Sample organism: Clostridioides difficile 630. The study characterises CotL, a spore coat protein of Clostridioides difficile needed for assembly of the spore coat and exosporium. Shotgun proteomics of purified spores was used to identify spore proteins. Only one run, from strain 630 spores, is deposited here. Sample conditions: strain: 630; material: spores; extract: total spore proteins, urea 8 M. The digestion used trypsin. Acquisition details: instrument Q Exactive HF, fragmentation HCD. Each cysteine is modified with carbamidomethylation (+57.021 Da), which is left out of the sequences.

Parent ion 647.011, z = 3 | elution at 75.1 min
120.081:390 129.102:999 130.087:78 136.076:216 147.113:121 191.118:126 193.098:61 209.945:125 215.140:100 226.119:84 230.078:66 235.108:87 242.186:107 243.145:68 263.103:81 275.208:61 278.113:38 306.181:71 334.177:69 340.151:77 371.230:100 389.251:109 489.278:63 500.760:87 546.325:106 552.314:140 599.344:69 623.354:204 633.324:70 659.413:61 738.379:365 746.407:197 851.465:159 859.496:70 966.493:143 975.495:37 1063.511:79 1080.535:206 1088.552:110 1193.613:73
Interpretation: LKELDFLNDLDAYNKK
Match confidence: high
Competing matches: none found
Formula: C88H139N21O28; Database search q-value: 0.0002; Observed mass: 1938.011 Da; Residues whose order the peaks leave open: L1-K2, L4-D5
Ions assigned: 120.081 is immonium F, 129.102 is y1-H2O, 130.087 is y1-NH3, 136.076 is immonium Y, 147.113 is y1, 230.078 is internal ND, 235.108 is internal AY, 242.186 is b2, 243.145 is internal NK, 263.103 is internal DF, 275.208 is y2, 278.113 is internal YN, 371.230 is b3, 389.251 is y3, 552.314 is y4, 599.344 is b5, 623.354 is y5, 738.379 is y6, 746.407 is b6, 851.465 is y7, 859.496 is b7, 966.493 is y8, 1063.511 is y9-NH3, 1080.535 is y9, 1088.552 is b9, 1193.613 is y10